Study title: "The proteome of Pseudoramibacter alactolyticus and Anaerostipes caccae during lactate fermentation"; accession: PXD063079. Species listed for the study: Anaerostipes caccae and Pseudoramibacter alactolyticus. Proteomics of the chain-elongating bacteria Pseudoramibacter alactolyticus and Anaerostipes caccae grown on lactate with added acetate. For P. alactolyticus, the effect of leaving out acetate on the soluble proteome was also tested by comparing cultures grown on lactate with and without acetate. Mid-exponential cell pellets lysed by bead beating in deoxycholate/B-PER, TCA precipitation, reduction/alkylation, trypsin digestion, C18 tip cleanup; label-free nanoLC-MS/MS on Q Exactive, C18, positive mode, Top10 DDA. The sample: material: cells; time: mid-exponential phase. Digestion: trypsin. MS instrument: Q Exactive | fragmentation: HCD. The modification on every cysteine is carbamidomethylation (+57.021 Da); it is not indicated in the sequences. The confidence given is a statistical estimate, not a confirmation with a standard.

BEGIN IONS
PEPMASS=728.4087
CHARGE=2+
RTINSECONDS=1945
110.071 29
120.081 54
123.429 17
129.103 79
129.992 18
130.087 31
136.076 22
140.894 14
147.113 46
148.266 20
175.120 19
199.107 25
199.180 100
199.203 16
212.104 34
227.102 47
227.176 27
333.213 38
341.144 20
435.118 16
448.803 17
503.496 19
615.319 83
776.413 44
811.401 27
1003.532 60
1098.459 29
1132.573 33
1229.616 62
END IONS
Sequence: ILPENLNTVESVK (99%)
Monoisotopic mass: 1454.7981 Da; Precursor error: +3.3 ppm; Intensity explained: 66%; Observed mass: 1454.803 Da; Order not shown by the fragments: N5-L6, N7-E10, S11-V12
What each peak is: 129.103 (y(1)-H2O), 130.087 (y(1)-NH3), 147.113 (y(1)), 199.107 (int(PE-CO)), 199.180 (a(2)), 227.102 (int(PE)), 227.176 (b(2)), 333.213 (y(3)), 341.144 (int(PEN)), 615.319 (y(11)²⁺), 776.413 (y(7)), 1003.532 (y(9)), 1132.573 (y(10)), 1229.616 (y(11))